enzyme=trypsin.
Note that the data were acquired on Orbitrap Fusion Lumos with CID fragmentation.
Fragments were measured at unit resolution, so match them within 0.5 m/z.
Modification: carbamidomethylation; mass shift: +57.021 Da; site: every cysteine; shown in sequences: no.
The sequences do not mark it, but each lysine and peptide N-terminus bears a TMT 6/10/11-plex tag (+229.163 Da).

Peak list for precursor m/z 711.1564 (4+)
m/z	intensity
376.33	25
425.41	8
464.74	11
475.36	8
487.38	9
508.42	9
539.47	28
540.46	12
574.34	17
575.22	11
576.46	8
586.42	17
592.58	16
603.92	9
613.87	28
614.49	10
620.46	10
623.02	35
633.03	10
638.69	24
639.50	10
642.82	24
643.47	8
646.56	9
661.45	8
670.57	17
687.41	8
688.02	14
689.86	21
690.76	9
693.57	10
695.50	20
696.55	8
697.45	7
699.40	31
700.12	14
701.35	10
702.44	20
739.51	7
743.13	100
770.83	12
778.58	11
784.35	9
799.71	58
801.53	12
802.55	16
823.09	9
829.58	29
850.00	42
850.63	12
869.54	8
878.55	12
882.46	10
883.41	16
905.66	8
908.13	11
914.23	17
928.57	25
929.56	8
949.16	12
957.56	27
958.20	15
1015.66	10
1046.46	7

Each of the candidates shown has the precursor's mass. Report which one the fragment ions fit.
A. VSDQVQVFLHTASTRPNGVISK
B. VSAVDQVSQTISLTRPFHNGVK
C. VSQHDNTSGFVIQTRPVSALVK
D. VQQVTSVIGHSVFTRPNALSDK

B, which is VSAVDQVSQTISLTRPFHNGVK.

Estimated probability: 0.99
Fragment matches: y1 = 376.33; y2 = 475.36; b3 = 487.38; b4 = 586.42; b10(2+) = 623.02; y4 = 646.56; y10(2+) = 699.40; y11(2+) = 743.13; y12(2+) = 799.71; b6 = 829.58; y13(2+) = 850.00; b15(2+) = 908.13; y14(2+) = 914.23; b7 = 928.57; b7 M+1 = 929.56; y15(2+) = 957.56; b8 = 1015.66